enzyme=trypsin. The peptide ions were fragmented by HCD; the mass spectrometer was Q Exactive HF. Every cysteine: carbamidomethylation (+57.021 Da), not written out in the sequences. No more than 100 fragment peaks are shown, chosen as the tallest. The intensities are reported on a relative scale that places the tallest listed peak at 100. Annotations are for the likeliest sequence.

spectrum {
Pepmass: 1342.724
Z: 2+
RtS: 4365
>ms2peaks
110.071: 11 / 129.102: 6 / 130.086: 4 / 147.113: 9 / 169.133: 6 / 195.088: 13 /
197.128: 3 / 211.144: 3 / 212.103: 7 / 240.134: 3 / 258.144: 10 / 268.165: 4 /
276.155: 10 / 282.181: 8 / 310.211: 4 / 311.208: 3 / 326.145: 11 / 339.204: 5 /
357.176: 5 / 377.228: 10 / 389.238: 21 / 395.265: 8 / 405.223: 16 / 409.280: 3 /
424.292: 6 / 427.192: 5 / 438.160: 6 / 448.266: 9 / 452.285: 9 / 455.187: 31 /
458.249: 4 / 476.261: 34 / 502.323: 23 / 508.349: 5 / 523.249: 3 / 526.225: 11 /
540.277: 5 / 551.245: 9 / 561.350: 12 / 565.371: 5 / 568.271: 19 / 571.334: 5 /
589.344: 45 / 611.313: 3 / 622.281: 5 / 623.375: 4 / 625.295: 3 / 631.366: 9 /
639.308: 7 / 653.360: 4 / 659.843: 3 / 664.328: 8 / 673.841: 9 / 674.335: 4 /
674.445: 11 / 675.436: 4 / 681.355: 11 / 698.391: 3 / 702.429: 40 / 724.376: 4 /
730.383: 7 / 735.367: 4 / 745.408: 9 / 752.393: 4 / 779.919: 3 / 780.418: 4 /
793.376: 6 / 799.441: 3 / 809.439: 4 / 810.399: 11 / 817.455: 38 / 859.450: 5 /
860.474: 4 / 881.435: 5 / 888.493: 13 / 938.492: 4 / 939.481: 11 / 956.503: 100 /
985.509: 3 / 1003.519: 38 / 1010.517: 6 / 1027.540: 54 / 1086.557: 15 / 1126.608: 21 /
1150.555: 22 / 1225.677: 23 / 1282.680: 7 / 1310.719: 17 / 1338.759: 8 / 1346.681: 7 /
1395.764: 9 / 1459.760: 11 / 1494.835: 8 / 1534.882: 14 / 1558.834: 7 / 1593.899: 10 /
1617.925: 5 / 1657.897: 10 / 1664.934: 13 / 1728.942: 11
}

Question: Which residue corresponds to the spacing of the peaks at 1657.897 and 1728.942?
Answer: The step is 71.045; alanine (A) has residue mass 71.037 and matches it.

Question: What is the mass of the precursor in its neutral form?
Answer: 2683.433 Da, the result of (m/z minus 1.00728) times 2.

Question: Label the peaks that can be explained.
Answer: 956.503 y(8), 1027.540 y(9), 589.344 b(6), 702.429 b(7), 817.455 b(8), 1003.519 b(10), 476.261 b(5), 455.187 int(PNNE), 502.323 y(4), 1225.677 y(11), 1150.555 b(11), 1126.608 y(10), 389.238 y(3), 568.271 int(PNNEL), 1310.719 p-CH4SO(2+), 405.223 b(4), 1086.557 b(11)-CH4SO, 1534.882 y(14), 888.493 b(9), 195.088 b(2), 1664.934 b(17)-CH4SO, 561.350 a(6), 939.481 y(8)-NH3, 110.071 imm. H, 681.355 int(PNNELL), 326.145 int(PNN), 1728.942 b(17), 1459.760 b(14), 1593.899 b(16)-CH4SO, 276.155 y(2), 258.144 y(2)-H2O, 377.228 a(4), 1657.897 b(16), 1395.764 b(14)-CH4SO, 673.841 b(13)(2+), 631.366 y(5), 745.408 y(6), 448.266 a(5), 147.113 y(1), 282.181 int(PLA), 395.265 int(PLAL), 1494.835 b(15)-CH4SO, 1338.759 y(12), 1282.680 b(13)-CH4SO, 730.383 b(14)(2+), 1558.834 b(15), 212.103 int(PN), 1346.681 b(13), 1010.517 y(9)-NH3, 129.102 y(1)-H2O, 169.133 int(PV-CO), 339.204 int(GPLA), 357.176 int(NEL), 1617.925 y(15)-CH4SO, 508.349 int(PLALI), 859.450 y(7), 571.334 b(6)-H2O, 938.492 y(8)-H2O, 268.165 int(GPL), 130.086 y(1)-NH3, 310.211 int(PVI), 780.418 b(15)(2+) iso1, 623.375 int(PLALID), 458.249 b(5)-H2O, 799.441 b(8)-H2O, 779.919 b(15)(2+), 409.280 int(PVIV), 985.509 b(10)-H2O, 197.128 int(PV), 211.144 int(PL)

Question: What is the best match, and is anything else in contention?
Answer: HGPLALIDADM(+15.99)PVIVVAPNNELLEK
Est. probability: 99%

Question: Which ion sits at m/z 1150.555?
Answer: Ion b(11) is the peak at m/z 1150.555: the first 11 residues (HGPLALIDADM), charge 1+.

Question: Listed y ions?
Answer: y1, y2, y3, y4, y5, y6, y7, y8, y9, y10, y11, y12 and y14.

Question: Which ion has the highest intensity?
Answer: m/z 956.503 is y(8): the last 8 residues (PNNELLEK), charge 1+.

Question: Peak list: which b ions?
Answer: b2, b4, b5, b6, b7, b8, b9, b10, b11, b13, b14, b15, b16 and b17.